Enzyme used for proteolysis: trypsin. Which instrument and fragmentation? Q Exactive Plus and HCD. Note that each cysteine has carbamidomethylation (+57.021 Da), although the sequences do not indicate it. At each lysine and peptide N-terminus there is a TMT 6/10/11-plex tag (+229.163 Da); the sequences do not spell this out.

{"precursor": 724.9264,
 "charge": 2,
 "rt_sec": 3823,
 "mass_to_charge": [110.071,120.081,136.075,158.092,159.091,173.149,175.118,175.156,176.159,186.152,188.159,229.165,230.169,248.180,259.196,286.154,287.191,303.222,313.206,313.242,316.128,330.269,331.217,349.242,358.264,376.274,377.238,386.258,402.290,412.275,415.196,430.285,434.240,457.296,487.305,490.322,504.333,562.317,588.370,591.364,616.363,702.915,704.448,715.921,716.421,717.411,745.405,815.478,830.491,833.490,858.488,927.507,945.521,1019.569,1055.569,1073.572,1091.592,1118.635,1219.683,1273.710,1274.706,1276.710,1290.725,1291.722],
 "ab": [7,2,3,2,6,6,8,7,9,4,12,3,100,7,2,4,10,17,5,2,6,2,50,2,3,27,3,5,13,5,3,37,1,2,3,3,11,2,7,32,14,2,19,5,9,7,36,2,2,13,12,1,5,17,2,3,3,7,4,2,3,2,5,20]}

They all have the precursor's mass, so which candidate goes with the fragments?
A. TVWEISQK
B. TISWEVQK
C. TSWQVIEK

It's A: TVWEISQK. b and y ion matches: 14 for A, 7 for B and 4 for C.

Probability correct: 0.99
Peak identities:
cleaved tag: 230.169
b(1): 331.217
b(2): 430.285
b(4): 745.405
y(3): 591.364
y(1): 376.274
y(4): 704.448
y(6): 1019.569
a(1): 303.222
b(3): 616.363
a(2): 402.290
y(5): 833.490
b(5): 858.488
y(2): 504.333
prec-NH3²⁺: 716.421
a(4): 717.411
y(7): 1118.635
a(3): 588.370
internal WE: 316.128
imm. W: 159.091
prec-H2O²⁺: 715.921
b(6): 945.521
b(2)-H2O: 412.275
internal VW: 286.154
y(2)-NH3: 487.305
b(7): 1073.572
internal VWE: 415.196
y(1)-H2O: 358.264
b(7)-H2O: 1055.569
a(5): 830.491
y(5)-H2O: 815.478
b(6)-H2O: 927.507